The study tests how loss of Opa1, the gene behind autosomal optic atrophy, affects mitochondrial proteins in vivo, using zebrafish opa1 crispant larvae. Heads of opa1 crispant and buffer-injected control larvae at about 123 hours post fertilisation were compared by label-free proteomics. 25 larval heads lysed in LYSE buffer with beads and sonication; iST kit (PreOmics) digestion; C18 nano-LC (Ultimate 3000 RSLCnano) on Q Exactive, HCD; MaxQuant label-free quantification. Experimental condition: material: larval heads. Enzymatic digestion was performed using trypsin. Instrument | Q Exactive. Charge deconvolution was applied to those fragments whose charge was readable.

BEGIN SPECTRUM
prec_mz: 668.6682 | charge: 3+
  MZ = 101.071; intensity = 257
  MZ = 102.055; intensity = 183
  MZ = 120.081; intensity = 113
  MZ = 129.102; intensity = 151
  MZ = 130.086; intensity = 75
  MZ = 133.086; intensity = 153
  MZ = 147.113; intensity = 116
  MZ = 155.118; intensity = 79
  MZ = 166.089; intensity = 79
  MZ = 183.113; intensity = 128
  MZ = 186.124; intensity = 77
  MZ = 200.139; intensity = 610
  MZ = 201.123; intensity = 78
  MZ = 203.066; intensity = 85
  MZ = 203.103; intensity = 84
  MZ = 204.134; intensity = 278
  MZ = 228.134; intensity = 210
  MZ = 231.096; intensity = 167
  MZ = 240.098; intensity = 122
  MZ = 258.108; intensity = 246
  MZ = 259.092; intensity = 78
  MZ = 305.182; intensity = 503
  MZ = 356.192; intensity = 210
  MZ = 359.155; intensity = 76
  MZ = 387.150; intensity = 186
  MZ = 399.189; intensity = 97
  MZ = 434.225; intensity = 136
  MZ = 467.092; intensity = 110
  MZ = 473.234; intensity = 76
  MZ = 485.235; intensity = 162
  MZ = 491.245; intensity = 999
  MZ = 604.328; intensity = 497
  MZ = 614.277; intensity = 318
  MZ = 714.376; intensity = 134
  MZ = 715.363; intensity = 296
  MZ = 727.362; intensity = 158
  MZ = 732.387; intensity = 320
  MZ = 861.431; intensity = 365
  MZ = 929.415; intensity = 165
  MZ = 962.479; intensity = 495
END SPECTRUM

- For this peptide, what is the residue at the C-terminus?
  The residue is lysine (K).

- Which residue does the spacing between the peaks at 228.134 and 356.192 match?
  Spacing 128.058 -> glutamine (Q), residue mass 128.059.

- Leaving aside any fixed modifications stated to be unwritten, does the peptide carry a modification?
  No modification to report.

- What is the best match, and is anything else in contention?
  NLQEEISDLTEQLGETGK
Probability correct: 90%

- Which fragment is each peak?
  y1 = 147.113, y2 = 204.134, y3 = 305.182, y4 = 434.225, y5 = 491.245, y6 = 604.328, y7 = 732.387, y8 = 861.431, y9 = 962.479, b2 = 228.134, b3 = 356.192, b4 = 485.235, b5 = 614.277, b6 = 727.362, b8 = 929.415, y1-H2O = 129.102, y1-NH3 = 130.086, y2-H2O = 186.124, y5-H2O = 473.234, y7-H2O = 714.376, y7-NH3 = 715.363, a2 = 200.139, internal IS-H2O = 183.113, internal IS = 201.123, internal SD = 203.066, internal TE-CO = 203.103, internal TE = 231.096, internal QE-H2O = 240.098, internal QE = 258.108, internal EE = 259.092, internal TEQ = 359.155, internal QEE = 387.150, Imm-Q = 101.071, Imm-E = 102.055

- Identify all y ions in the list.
  y1, y2, y3, y4, y5, y6, y7, y8 and y9.

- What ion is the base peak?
  mz=491.245; ion=y5; description=the last 5 residues (GETGK), charge 1+

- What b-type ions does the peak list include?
  b2, b3, b4, b5, b6 and b8.